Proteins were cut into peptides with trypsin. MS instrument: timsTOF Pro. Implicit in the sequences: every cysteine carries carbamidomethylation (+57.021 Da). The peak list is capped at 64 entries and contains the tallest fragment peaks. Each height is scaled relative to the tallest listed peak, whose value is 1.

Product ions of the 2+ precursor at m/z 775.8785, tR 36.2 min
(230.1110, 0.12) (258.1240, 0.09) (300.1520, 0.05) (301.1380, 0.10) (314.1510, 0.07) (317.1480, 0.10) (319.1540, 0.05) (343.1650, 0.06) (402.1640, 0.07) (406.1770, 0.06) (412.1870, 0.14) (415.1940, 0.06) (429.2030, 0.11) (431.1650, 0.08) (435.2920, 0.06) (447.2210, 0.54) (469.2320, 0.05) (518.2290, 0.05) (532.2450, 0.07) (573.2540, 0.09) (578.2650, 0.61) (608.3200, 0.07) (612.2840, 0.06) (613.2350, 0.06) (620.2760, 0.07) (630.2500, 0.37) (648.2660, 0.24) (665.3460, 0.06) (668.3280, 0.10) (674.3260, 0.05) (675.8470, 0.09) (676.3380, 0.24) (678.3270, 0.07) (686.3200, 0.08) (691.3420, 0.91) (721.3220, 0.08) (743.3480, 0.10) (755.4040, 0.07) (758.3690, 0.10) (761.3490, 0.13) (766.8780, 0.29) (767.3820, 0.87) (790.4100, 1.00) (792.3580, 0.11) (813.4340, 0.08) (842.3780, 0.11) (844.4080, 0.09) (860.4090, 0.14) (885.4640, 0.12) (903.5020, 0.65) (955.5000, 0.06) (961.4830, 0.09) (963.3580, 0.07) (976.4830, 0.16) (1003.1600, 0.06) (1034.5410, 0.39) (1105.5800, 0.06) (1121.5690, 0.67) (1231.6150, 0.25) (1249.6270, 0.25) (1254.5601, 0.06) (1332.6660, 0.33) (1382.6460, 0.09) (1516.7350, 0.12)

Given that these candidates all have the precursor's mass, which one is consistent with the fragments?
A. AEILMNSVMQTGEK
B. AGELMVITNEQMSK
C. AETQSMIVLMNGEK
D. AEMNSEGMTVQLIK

Candidate C: AETQSMIVLMNGEK. A count of matched b and y ions gives 1 for A, 0 for B, 12 for C and 2 for D.

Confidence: firm, 99%
Peak annotations: 317.15 -> int. TQS | 412.19 -> b4-H2O | 429.20 -> y4-H2O | 447.22 -> y4 | 578.27 -> y5 | 630.25 -> b6-H2O | 648.27 -> b6 | 674.33 -> y6-NH3 | 675.85 -> y12^2+ | 691.34 -> y6 | 743.35 -> b7-H2O | 761.35 -> b7 | 766.88 -> prec-H2O^2+ | 767.38 -> prec-NH3^2+ | 790.41 -> y7 | 860.41 -> b8 | 903.50 -> y8 | 955.50 -> b9-H2O | 1034.54 -> y9 | 1121.57 -> y10 | 1231.62 -> y11-H2O | 1249.63 -> y11 | 1332.67 -> y12-H2O